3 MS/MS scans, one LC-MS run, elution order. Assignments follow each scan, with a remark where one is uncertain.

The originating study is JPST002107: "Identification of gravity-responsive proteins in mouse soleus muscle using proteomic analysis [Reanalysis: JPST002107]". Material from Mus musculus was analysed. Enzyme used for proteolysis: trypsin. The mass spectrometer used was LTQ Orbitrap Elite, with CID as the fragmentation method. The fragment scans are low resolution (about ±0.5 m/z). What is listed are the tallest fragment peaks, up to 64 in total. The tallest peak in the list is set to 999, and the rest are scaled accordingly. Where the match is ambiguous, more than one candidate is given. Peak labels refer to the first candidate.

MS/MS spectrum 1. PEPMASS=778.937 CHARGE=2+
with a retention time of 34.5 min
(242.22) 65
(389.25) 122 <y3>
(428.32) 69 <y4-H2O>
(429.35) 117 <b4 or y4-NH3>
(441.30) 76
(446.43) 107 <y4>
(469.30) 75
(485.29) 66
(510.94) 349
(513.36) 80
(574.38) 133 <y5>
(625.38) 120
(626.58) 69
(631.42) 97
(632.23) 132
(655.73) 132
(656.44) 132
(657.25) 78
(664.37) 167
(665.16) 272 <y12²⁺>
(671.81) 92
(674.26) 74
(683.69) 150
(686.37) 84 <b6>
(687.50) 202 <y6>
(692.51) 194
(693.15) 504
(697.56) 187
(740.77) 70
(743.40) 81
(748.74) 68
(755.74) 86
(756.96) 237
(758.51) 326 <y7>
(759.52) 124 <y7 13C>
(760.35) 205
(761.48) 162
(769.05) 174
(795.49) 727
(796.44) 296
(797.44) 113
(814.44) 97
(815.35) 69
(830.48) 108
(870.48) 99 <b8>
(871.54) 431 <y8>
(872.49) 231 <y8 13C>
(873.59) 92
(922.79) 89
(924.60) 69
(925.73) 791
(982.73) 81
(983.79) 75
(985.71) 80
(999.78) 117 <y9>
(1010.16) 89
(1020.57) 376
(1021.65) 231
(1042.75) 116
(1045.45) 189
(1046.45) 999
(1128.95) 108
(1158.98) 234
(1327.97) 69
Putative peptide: LDEAEQLALKGGK(cam)K
Probability correct: 0.30
Other contenders: LDEAEQIALKGGK(cam)K, 0.30; LDEAEQLALK(cam)GGKK, 0.15

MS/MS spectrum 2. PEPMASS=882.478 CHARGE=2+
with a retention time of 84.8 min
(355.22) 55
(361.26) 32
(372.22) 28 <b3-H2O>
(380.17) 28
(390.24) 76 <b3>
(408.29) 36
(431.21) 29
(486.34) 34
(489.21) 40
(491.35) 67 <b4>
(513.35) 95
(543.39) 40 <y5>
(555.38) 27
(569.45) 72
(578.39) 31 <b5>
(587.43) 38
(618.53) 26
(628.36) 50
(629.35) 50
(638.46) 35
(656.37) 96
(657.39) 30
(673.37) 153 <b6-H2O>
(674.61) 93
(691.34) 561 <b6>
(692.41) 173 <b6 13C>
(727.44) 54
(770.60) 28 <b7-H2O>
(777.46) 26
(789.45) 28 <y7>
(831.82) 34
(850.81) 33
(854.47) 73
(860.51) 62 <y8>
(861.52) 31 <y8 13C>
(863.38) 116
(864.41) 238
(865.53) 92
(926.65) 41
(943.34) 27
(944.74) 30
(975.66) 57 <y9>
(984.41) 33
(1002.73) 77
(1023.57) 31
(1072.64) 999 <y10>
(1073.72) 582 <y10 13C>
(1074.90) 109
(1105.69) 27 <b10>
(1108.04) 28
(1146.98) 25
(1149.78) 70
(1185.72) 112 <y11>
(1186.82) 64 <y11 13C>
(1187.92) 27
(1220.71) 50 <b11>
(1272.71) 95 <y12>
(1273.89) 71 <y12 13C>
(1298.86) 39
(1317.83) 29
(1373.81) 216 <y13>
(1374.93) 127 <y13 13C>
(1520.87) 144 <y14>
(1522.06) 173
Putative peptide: NKFTSIPDAMDIVLAK isolated at M+1
Probability correct: 0.99
Other contenders: none
Protein: Nebulin (Neb, A0A571BF58); Species: Mus musculus

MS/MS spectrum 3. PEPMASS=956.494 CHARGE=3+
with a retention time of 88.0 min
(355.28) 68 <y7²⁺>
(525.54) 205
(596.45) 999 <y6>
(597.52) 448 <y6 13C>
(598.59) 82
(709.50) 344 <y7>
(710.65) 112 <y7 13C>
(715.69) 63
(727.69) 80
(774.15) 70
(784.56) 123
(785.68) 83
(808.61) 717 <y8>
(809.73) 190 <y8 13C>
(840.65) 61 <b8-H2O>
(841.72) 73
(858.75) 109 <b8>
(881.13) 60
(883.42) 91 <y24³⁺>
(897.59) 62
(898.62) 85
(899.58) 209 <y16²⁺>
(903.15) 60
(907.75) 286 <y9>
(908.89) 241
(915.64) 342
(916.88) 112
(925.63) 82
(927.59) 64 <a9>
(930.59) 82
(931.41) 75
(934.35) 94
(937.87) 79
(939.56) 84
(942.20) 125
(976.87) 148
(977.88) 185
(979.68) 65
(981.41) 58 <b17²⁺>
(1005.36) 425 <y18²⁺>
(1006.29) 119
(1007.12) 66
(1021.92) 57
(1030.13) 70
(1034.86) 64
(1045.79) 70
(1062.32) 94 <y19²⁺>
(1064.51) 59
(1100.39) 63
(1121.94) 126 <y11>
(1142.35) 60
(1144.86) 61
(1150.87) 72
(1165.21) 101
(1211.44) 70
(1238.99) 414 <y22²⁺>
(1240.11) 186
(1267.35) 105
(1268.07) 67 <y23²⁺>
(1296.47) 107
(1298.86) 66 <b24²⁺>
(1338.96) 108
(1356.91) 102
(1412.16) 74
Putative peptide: GYLGPEQLPDC(cam)LK(cm)GC(cam)DVVVIPAGVPR
Probability correct: 0.40
Other contenders: none